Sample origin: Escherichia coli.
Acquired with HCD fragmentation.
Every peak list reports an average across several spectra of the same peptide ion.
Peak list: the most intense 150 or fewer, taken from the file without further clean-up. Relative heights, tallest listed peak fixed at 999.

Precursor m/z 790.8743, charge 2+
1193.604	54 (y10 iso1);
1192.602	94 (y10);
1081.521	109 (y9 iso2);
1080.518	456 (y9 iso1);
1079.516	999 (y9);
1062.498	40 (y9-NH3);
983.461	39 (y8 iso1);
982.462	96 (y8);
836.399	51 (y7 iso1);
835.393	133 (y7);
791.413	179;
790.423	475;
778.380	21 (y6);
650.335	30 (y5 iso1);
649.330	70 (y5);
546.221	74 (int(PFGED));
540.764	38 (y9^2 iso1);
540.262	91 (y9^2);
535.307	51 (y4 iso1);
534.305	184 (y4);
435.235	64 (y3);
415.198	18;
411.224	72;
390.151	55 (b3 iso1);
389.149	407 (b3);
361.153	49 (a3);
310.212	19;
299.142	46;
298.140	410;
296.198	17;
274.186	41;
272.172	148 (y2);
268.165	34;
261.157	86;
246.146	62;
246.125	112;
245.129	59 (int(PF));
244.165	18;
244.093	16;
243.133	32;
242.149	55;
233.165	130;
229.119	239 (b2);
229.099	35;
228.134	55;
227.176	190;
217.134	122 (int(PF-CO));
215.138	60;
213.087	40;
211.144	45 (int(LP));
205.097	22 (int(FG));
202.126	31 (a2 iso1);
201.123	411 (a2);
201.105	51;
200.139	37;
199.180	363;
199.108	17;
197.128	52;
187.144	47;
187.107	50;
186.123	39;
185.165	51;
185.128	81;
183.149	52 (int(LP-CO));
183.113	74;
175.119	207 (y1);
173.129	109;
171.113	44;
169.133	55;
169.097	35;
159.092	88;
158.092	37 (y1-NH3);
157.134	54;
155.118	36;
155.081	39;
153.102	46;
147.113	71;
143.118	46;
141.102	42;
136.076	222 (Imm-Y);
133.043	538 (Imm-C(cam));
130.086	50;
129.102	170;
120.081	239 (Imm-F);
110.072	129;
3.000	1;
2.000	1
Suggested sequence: DLC(cam)LPFGEDVYPR
Reliability: 99%
Competing matches: n/a
Chemical formula: C71H105N17O22S | Bonds covered: 11 of 12 | Protein: Oxygen-dependent coproporphyrinogen-III oxidase (hemF, P36553) | Position in protein: 150-162